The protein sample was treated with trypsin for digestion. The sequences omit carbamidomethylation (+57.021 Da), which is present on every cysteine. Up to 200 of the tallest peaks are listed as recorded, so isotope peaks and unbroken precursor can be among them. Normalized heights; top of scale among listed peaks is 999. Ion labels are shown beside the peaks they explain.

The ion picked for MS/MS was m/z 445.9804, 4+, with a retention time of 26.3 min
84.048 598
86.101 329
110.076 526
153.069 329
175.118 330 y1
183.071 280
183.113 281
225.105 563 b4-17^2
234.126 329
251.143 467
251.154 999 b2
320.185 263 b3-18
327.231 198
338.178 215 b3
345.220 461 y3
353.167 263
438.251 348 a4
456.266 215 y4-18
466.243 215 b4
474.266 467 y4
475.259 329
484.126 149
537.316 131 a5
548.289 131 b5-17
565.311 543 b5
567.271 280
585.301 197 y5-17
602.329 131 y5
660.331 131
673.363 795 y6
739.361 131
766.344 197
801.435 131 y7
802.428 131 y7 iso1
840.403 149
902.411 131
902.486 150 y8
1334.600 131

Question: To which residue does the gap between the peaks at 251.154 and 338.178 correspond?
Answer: The two peaks differ by 87.024; this matches serine (S), residue mass 87.032.

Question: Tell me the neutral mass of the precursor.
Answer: Neutral mass: 1779.892 Da; formula: (m/z − 1.00728) × 4.

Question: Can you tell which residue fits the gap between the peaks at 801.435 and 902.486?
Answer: The gap comes to 101.051. The residue that fits is threonine (T), residue mass 101.048.

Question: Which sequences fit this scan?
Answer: IHSQVEANTQAQEGLR (99%)

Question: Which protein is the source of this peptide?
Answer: Tetratricopeptide repeat protein (BB413_05015, A0A2A6XGL9, Helicobacter pylori), residues 53 to 68 (not unique: other genes encoding it, 36).

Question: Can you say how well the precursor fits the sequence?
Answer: The mass error is +3.4 ppm, as the calculated m/z is 445.9789.

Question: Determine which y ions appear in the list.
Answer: y1, y3, y4, y5, y6, y7 and y8.